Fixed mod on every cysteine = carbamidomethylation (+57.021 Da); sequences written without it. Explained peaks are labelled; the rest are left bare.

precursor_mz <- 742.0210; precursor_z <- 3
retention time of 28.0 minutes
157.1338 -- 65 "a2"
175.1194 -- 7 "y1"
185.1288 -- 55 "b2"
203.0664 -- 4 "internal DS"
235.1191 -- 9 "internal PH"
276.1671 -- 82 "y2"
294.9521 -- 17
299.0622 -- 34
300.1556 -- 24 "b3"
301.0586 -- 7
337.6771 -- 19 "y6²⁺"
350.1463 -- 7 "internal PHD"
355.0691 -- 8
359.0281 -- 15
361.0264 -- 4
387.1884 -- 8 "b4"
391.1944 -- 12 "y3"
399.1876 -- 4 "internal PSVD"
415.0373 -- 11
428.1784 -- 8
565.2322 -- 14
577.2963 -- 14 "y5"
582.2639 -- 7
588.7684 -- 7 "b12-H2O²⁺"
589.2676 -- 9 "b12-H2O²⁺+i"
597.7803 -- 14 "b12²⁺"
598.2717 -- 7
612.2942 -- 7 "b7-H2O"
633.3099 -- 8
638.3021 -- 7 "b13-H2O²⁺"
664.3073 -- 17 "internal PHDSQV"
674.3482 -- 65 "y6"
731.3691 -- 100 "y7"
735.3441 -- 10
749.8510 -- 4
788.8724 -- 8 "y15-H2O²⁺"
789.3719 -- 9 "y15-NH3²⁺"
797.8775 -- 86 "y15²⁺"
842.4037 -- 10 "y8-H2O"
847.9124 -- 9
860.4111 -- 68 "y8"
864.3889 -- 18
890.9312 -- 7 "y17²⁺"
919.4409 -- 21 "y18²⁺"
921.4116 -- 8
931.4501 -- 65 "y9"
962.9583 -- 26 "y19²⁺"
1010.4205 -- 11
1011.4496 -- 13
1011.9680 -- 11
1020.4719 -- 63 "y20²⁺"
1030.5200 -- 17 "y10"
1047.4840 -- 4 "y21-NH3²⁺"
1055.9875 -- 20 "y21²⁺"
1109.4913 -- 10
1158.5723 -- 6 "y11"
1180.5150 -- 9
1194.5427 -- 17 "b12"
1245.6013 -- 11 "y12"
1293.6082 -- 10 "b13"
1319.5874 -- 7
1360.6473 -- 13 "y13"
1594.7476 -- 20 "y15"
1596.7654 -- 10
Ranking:
1. LADSGSVPHDSQVAEGPSVDTR	high
Mods: none | Matched intensity: 79% | Neutral mass: 2223.041 Da | Residues whose order the peaks leave open: S6-V7, P8-H9, S18-V19

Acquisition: The biological source of the sample is Homo sapiens. The proteins were cleaved with trypsin. The data were collected using HCD fragmentation.